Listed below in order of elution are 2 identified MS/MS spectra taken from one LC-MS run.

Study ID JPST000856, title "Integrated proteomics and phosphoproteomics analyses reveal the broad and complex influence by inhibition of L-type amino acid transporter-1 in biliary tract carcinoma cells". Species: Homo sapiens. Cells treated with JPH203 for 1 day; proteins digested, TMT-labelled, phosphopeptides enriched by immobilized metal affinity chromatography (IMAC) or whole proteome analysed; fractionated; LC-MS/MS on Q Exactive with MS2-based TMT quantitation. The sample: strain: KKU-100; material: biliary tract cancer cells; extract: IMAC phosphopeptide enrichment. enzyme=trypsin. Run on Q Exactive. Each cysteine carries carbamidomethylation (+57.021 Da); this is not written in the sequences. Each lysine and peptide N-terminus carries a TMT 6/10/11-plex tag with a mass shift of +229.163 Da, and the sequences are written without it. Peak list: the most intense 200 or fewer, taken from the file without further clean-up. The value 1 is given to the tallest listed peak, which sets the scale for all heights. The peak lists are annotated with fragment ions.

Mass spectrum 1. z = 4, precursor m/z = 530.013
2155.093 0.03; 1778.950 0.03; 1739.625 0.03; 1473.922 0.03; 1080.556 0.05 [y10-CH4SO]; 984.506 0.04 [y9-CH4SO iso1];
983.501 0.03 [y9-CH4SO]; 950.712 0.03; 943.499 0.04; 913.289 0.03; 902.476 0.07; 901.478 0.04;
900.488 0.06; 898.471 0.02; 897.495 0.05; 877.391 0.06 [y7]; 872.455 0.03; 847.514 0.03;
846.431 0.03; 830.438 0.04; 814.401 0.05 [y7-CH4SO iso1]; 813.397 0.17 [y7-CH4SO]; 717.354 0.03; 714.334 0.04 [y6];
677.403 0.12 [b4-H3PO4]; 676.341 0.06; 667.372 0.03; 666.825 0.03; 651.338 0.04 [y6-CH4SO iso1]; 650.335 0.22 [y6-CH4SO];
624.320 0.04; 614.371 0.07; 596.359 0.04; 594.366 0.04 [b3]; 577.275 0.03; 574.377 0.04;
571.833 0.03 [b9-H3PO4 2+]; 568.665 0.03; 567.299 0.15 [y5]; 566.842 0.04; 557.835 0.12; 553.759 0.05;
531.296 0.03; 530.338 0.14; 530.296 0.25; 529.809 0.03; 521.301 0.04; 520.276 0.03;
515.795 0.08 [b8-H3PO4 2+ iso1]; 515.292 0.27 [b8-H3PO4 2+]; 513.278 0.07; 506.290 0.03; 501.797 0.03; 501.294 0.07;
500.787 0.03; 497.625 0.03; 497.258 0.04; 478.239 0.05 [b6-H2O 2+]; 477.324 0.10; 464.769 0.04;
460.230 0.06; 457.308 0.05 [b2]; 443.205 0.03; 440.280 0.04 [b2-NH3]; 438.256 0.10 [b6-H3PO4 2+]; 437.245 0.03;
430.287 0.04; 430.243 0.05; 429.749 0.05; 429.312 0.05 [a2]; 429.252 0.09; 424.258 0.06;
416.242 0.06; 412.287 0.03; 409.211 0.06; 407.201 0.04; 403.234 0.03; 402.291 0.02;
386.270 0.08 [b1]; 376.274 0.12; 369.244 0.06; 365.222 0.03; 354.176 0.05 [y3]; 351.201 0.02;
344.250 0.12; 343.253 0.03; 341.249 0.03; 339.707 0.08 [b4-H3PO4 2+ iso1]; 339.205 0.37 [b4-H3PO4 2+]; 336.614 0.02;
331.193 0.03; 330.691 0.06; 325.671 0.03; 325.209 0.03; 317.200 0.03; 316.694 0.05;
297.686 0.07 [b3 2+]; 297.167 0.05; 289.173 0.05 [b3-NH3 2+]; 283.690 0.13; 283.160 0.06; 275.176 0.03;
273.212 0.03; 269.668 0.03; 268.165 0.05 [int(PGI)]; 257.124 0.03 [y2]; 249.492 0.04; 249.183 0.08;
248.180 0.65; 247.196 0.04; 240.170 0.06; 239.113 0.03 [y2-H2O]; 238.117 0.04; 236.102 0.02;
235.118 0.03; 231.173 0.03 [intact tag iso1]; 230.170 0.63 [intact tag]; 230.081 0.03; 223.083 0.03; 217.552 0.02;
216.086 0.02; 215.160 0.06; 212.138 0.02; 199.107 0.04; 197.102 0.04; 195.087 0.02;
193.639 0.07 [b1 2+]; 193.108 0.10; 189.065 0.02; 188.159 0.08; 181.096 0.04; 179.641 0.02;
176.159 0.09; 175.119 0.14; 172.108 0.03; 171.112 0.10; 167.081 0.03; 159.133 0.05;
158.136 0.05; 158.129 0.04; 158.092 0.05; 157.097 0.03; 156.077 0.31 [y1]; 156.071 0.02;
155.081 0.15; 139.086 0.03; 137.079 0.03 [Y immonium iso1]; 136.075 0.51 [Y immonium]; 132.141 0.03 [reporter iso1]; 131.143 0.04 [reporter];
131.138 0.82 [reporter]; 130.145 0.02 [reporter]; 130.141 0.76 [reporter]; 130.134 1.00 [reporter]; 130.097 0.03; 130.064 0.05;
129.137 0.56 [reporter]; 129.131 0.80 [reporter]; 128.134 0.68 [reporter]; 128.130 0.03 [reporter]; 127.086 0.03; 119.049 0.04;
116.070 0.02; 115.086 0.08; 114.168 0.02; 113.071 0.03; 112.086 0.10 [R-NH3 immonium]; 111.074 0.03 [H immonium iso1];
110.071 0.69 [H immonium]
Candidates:
1. RAHT[Phospho]PTPGIYM[Oxidation]GRPTH - very high, 99%
PTMs: phosphorylation on T4 and oxidation on M11 | Chemical formula: C86[13C]4H143N27[15N]O27PS | Observed mass: 2116.023 Da

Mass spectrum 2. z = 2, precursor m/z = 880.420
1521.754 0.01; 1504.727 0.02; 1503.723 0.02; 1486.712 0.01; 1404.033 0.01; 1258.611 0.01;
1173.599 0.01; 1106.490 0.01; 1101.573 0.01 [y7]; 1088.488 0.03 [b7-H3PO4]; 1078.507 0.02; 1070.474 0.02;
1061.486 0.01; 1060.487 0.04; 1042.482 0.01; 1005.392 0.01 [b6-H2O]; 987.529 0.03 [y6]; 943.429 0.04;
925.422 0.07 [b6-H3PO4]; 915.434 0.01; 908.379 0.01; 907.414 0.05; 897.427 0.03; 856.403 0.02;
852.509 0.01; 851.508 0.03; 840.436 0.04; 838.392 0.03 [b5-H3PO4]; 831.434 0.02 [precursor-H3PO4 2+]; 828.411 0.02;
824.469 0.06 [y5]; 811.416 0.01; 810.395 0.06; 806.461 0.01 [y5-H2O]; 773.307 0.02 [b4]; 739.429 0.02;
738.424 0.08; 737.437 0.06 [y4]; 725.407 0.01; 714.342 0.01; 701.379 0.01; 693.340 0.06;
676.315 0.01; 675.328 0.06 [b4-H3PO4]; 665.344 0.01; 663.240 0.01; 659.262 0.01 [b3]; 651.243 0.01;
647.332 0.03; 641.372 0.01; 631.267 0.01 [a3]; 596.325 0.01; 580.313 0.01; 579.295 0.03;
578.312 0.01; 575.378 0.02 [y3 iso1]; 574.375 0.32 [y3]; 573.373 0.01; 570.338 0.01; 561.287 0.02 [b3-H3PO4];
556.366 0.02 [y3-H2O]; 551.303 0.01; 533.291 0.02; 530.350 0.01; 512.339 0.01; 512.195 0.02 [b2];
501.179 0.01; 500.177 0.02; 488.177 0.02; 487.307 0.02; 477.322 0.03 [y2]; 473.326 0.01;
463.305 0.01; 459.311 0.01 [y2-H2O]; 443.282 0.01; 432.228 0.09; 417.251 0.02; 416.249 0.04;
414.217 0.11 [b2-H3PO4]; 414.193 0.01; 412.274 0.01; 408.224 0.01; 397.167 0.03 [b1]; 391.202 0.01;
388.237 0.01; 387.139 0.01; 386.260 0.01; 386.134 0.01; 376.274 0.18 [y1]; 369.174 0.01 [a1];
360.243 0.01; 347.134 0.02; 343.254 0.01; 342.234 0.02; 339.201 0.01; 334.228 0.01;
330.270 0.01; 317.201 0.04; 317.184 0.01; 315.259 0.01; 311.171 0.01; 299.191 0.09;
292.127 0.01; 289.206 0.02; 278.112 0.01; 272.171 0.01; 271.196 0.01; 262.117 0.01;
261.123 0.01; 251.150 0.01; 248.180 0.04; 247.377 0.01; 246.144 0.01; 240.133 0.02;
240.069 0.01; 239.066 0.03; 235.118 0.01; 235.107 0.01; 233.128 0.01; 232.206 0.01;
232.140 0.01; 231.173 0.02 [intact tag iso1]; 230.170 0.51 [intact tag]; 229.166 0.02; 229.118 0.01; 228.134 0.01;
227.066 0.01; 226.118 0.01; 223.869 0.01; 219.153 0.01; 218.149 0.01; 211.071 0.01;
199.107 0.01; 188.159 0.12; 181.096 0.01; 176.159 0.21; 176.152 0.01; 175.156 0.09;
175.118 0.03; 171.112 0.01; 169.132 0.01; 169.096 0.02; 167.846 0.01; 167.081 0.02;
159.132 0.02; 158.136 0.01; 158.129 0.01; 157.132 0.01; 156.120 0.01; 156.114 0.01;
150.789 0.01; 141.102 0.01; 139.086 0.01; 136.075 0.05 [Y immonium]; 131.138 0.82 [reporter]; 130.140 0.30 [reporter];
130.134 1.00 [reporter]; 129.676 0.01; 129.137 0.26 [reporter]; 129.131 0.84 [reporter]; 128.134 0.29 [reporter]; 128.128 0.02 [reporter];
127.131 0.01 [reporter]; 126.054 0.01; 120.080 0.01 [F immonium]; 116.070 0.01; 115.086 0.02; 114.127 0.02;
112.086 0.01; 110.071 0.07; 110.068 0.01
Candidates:
1. S[Phospho]DFNYSYPTK - very high, 99%
PTMs: phosphorylation on S1 | Chemical formula: C72[13C]8H117N14[15N]2O26P | Observed mass: 1758.825 Da